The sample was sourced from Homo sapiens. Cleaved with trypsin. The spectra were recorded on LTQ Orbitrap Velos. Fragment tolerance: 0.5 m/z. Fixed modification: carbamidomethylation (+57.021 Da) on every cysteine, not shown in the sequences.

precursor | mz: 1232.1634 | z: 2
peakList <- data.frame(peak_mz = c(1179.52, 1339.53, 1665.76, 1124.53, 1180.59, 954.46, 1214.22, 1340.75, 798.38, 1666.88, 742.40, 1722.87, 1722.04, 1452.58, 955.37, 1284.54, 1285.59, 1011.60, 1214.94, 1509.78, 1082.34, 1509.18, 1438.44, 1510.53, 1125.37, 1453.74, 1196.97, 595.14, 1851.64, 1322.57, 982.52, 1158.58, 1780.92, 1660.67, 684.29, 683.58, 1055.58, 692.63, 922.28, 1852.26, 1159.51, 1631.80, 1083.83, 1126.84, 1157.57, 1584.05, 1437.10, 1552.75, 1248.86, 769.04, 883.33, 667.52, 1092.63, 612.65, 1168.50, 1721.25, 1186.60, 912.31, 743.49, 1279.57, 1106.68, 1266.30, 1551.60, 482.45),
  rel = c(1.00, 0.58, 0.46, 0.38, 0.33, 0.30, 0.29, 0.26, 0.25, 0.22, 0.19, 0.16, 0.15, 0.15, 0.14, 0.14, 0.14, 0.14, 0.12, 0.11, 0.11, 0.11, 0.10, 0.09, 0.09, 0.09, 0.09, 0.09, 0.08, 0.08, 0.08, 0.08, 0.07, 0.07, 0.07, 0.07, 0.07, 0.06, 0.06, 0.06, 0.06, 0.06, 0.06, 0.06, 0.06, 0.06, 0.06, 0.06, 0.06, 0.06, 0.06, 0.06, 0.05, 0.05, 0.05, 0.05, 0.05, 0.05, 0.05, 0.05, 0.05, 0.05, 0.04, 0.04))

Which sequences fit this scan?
{"KGTVLLADNVICPGAPDFLAHVR": 0.99}

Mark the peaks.
m/z 595.14: y5 or b6-NH3
m/z 683.58: b7
m/z 742.40: y6
m/z 743.49: y6 M+1
m/z 798.38: b8
m/z 912.31: b9
m/z 954.46: y8
m/z 955.37: y8 M+1
m/z 1011.60: b10
m/z 1082.34: y10
m/z 1106.68: b11-H2O
m/z 1124.53: b11
m/z 1125.37: b11 M+1
m/z 1179.52: y11
m/z 1180.59: y11 M+1
m/z 1284.54: b12
m/z 1285.59: b12 M+1
m/z 1322.57: y12-NH3
m/z 1339.53: y12
m/z 1438.44: b14
m/z 1452.58: y13
m/z 1453.74: y13 M+1
m/z 1509.78: b15
m/z 1551.60: y14
m/z 1665.76: y15
m/z 1666.88: y15 M+1
m/z 1722.04: b17
m/z 1722.87: b17 M+1
m/z 1780.92: y16
m/z 1851.64: y17

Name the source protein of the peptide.
Catechol O-methyltransferase (COMT, P21964), residues 212 to 234.

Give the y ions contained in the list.
y6, y8, y10, y11, y12, y13, y14, y15, y16 and y17.